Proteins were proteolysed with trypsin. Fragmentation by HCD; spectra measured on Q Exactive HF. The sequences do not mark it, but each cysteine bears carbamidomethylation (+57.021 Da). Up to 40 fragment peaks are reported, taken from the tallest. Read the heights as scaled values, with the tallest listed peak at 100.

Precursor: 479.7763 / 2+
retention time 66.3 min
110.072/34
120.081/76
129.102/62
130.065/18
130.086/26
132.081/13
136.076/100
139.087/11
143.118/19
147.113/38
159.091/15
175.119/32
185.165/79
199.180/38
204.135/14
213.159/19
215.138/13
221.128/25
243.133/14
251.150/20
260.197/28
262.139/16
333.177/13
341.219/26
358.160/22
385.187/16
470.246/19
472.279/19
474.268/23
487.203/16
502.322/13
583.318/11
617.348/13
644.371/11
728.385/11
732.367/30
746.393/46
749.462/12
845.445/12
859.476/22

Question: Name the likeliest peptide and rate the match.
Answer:
  VLEDLELK (secure)

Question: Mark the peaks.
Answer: 147.113 = y1 +K, 260.197 = y2 +L, 502.322 = y4 +LE, 617.348 = y5 +D, 746.393 = y6 +E, 859.476 = y7 +L, 213.159 = b2 +VL, 129.102 = y1-18, 130.086 = y1-17, 728.385 = y6-18, 185.165 = a2, 358.160 = internal-LED, 487.203 = internal-EDLE

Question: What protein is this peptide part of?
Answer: Uncharacterized protein (GEV33_010743, A0A8J6L5V1), residues 577 to 584.